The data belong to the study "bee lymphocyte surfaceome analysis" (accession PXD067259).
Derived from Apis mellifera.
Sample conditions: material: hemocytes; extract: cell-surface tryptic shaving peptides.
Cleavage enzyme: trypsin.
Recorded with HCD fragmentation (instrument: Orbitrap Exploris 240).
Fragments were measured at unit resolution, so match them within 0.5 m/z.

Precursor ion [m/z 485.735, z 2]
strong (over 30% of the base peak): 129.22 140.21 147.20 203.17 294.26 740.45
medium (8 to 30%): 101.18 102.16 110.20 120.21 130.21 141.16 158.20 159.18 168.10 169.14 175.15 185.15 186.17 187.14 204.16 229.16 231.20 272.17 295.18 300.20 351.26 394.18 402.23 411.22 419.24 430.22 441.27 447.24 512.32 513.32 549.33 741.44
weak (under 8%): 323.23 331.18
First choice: TEGGNAFFK
Posterior probability: 99%
Modified residues: none
Elemental formula: C44H63N11O14
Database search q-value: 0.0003
From protein: ADP/ATP translocase (Ant, Q6VQ13)
Position in protein: 266-274
Organism: Apis mellifera
Stretches of unproven order: T1-E2, G3-A6
Peak labels:
mz,ion
120.21,immonium F
129.22,y1-H2O+
147.20,y1+
203.17,a2+
231.20,b2+
294.26,y2+
441.27,y3+
512.32,y4+ or b6-H2O+
740.45,y7+
741.44,y7+ isotope